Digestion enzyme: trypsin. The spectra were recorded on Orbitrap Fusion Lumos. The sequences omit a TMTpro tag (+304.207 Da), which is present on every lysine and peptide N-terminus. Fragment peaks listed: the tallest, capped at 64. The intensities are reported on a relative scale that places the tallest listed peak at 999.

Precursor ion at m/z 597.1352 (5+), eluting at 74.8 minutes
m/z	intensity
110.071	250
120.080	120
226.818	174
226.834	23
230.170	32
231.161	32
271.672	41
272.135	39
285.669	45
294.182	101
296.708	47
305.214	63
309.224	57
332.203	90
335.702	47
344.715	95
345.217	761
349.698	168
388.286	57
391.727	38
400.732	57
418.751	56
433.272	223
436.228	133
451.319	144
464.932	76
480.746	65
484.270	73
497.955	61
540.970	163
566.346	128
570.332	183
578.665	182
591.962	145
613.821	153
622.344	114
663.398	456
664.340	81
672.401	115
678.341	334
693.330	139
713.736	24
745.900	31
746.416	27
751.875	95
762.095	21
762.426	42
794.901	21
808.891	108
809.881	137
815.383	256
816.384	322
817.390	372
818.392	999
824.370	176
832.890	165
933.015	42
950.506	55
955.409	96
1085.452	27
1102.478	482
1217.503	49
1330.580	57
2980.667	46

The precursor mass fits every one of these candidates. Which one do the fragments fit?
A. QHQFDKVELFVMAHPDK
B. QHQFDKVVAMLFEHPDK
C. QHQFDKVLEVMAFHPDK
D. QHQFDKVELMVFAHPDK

D fits best. The b and y ions that match come to 16 for A, 14 for B, 15 for C and 18 for D.

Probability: 99%
Ions assigned: 110.07 immonium H, 120.08 immonium F, 285.67 b2++, 305.21 whole tag, 332.20 y3++, 349.70 b3++, 391.73 y4-H2O++, 400.73 y4++, 433.27 b1+, 451.32 y1+, 464.93 b6+++, 480.75 b5++, 497.96 b7+++, 540.97 b8+++, 566.35 y2+, 570.33 b2+, 578.67 b9+++, 622.34 b10+++, 663.40 y3+, 745.90 y10++, 762.10 y14+++, 762.43 y14+++ M+1, 933.02 b10++
Probably mixed in: RLDFMMQEFNR (3+), giving 436.23 y3+, 693.33 y5+, 824.37 y6+, 955.41 y7+, 1102.48 y8+, 1217.50 y9+